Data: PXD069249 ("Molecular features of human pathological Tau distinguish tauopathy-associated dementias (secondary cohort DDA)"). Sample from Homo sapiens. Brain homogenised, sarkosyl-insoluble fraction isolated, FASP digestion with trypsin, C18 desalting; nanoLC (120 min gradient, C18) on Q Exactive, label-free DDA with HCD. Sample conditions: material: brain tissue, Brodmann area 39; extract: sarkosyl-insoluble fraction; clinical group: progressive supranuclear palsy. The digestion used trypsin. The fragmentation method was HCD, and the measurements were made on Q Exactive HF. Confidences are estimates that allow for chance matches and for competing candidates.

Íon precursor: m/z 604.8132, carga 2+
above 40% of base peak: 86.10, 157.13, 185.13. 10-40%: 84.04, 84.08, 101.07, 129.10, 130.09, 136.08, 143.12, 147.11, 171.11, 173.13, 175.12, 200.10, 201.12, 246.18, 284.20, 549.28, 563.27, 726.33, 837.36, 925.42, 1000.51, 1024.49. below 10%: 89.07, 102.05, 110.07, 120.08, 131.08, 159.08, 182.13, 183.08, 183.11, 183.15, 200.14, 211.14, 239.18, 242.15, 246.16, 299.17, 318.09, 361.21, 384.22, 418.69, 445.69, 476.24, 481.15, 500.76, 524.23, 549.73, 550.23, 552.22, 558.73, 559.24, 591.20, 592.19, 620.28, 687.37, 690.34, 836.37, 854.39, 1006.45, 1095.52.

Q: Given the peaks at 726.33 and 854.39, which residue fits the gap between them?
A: The peaks are 128.06 apart, matching glutamine (Q) with residue mass 128.06.

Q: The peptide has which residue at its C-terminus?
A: Lysine (K)

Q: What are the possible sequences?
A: IAVAQYSDDVK
Reliability: almost certain

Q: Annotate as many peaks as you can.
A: 84.04 (imm(Q-17)), 84.08 (imm(K-17)), 86.10 (imm(L/I)), 101.07 (imm(Q)), 129.10 (y1-18), 130.09 (y1-17), 136.08 (imm(Y)), 143.12 (internal-AV-28), 147.11 (y1), 157.13 (a2), 171.11 (internal-AV), 185.13 (b2), 200.10 (internal-AQ), 242.15 (internal-AVA), 246.18 (y2), 284.20 (b3), 299.17 (internal-VAQ), 318.09 (internal-SDD), 361.21 (y3), 418.69 (y7-18^2), 476.24 (y4), 481.15 (internal-YSDD), 563.27 (y5), 726.33 (y6), 836.37 (y7-18), 837.36 (y7-17), 854.39 (y7), 925.42 (y8), 1024.49 (y9)

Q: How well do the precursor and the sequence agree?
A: Error +2.8 ppm vs. calculated m/z 604.8115.

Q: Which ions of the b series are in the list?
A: b2 and b3.

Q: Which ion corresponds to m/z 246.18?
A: What appears at m/z 246.18 is y2, namely the last 2 residues (VK), charge 1+.